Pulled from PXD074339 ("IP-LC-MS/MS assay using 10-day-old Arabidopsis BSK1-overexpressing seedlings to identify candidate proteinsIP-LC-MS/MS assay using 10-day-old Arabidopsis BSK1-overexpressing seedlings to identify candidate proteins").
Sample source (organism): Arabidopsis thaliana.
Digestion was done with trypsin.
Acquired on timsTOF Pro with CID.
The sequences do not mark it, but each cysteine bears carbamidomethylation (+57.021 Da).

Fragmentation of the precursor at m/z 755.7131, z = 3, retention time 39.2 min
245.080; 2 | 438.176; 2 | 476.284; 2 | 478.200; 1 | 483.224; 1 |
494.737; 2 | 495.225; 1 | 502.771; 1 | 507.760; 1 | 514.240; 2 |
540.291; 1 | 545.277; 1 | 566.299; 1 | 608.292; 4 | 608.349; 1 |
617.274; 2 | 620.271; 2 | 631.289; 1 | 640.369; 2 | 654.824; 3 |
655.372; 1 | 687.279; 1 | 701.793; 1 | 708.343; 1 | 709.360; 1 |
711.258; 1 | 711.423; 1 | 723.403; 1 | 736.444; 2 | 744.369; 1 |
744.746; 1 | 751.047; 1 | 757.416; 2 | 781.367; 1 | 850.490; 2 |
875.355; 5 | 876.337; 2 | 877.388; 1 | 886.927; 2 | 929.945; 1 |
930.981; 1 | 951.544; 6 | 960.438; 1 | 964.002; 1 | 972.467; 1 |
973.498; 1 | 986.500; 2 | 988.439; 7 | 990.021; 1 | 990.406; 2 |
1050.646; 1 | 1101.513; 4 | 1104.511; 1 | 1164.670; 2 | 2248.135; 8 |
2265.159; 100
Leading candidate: RGQCDEELINVTNKNSLFK
Probability: 90%
Also possible: nothing close
Modified residues: only the fixed ones; Formula: C95H157N29O33S; Calculated monoisotopic mass: 2264.1219 Da; Share of listed intensity explained: 69%; Bonds covered: 10 of 18; Observed mass: 2264.117 Da; Order not fixed by the main ion series: R1-E7, N15-S16, F18-K19
Marked peaks:
mz,ion
438.176,b7²⁺
608.292,b10²⁺
608.349,y5
708.343,b12²⁺
736.444,y6
850.490,y7
875.355,b7
929.945,b16²⁺
951.544,y8
960.438,a8
986.500,b17²⁺
988.439,b8
1101.513,b9
1164.670,y10
2265.159,precursor